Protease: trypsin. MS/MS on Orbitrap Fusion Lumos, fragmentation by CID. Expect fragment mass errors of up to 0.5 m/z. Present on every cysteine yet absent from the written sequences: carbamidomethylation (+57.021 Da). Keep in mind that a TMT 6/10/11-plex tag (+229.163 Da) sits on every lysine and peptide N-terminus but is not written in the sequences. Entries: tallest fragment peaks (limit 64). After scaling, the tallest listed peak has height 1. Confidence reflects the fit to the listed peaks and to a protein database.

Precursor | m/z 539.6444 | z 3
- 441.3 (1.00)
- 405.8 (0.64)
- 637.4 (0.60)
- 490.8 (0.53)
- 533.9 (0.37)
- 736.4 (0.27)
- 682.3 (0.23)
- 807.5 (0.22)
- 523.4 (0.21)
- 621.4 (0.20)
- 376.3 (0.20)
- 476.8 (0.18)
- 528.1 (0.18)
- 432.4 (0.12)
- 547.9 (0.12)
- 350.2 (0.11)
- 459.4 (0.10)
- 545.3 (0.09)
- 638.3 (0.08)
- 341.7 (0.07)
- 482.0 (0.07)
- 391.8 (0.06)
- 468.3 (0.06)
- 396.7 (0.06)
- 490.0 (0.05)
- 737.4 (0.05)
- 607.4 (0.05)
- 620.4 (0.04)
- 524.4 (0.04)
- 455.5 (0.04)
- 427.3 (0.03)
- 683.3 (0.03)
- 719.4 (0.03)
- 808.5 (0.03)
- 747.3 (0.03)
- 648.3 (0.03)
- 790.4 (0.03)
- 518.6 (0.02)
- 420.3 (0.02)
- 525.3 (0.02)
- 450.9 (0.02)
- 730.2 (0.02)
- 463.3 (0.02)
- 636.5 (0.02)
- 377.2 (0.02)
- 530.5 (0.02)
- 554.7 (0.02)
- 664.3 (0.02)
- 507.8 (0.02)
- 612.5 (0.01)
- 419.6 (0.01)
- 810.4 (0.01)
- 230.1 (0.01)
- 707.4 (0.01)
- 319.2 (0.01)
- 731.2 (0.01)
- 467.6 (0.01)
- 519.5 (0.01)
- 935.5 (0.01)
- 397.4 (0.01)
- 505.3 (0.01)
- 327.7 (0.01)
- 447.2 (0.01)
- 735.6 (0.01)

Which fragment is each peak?
441.3: b6 2+ | 405.8: b5 2+ | 637.4: y3 | 490.8: b7 2+ | 533.9: prec-H2O 3+ | 736.4: y4 | 682.3: b4 | 807.5: y5 | 523.4: y2 | 621.4: b9 2+ | 376.3: y1 | 432.4: b6-H2O 2+ | 547.9: b8 2+ | 545.3: b3 | 638.3: y3 iso1 | 341.7: b4 2+ | 468.3: y6 2+ | 737.4: y4 iso1 | 620.4: y3-NH3 | 524.4: y2 iso1 | 683.3: b4 iso1 | 719.4: y4-NH3 | 808.5: y5 iso1 | 790.4: y5-NH3 | 377.2: y1 iso1

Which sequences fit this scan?
- SLDHQAVNFK | 0.99

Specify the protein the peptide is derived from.
Paired amphipathic helix protein Sin3b (SIN3B, O75182), residues 603 to 612.